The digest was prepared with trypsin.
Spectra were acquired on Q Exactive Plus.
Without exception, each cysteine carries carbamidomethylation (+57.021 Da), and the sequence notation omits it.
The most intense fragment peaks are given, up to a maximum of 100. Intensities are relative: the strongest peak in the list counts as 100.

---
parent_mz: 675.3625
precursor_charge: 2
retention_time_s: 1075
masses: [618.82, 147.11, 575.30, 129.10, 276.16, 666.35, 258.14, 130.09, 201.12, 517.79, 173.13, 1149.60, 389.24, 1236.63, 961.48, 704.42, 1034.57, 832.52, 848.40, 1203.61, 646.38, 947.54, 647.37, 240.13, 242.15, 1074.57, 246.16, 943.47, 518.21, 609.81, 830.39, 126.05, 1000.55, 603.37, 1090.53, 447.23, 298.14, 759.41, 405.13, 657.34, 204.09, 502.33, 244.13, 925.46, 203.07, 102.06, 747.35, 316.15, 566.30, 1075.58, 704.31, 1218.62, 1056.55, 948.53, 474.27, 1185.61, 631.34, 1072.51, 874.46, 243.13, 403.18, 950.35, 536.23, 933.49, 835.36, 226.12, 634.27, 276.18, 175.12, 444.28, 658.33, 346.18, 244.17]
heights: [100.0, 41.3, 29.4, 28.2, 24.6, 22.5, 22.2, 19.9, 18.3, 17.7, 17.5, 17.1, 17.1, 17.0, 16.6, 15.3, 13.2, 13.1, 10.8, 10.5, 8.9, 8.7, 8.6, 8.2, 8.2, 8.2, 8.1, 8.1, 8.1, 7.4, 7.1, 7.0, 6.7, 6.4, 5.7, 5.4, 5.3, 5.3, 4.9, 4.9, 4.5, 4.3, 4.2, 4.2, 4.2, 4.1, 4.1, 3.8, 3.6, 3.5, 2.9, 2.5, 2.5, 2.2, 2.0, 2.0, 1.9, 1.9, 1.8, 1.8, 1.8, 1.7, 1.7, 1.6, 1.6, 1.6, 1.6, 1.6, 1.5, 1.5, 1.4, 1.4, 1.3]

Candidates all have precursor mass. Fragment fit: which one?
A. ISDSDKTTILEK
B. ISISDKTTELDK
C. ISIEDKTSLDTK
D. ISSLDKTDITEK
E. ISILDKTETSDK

A
Matching b and y ions: 24 for A, 7 for B, 8 for C, 9 for D and 7 for E.

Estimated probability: 0.99
Explained peaks: 618.82 [y11++] | 147.11 [y1] | 575.30 [y10++] | 129.10 [y1-H2O] | 276.16 [y2] | 666.35 [p-H2O++] | 258.14 [y2-H2O] | 130.09 [y1-NH3] | 201.12 [b2] | 517.79 [y9++] | 173.13 [a2] | 1149.60 [y10] | 389.24 [y3] | 1236.63 [y11] | 961.48 [b9] | 704.42 [y6] | 1034.57 [y9] | 832.52 [y7] | 848.40 [b8] | 1203.61 [b11] | 947.54 [y8] | 1074.57 [b10] | 943.47 [b9-H2O] | 518.21 [b5] | 609.81 [y11-H2O++] | 830.39 [b8-H2O] | 603.37 [y5] | 298.14 [b3-H2O] | 405.13 [int SDSD] | 502.33 [y4] | 244.13 [int DK] | 203.07 [int SD] | 102.06 [immonium E] | 747.35 [b7] | 316.15 [b3] | 566.30 [y10-H2O++] | 1218.62 [y11-H2O] | 1056.55 [b10-H2O] | 474.27 [y8++] | 1185.61 [b11-H2O] | 243.13 [int LE] | 403.18 [b4] | 933.49 [a9] | 444.28 [int KTTI]